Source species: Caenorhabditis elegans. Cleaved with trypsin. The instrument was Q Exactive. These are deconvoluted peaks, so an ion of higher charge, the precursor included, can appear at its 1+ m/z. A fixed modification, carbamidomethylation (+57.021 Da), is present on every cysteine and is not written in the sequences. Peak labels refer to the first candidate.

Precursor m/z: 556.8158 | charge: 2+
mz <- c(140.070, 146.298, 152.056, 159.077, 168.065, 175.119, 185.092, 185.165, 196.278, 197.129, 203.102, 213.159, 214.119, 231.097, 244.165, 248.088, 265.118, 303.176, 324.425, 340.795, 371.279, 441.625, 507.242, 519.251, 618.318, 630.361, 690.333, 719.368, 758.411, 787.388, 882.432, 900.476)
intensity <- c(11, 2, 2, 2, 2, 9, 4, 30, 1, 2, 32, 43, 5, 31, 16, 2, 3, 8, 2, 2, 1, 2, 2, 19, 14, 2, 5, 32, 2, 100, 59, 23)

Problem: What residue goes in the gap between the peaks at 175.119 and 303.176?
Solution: Gap of 128.057 observed, consistent with residue mass 128.059 for glutamine (Q).

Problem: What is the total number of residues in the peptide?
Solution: 9 residues long.

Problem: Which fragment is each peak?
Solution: [(175.119, "y1"), (303.176, "y2"), (690.333, "y5"), (787.388, "y6"), (900.476, "y7"), (213.159, "b2"), (185.165, "a2")]

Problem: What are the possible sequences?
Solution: IVLPCNLQR (confidence 0.99)

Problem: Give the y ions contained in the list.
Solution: y1, y2, y5, y6 and y7.

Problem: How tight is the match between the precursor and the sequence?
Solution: Since the calculated m/z is 556.8159, the error works out to -0.1 ppm.

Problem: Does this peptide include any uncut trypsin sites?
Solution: None present.

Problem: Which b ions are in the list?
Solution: b2.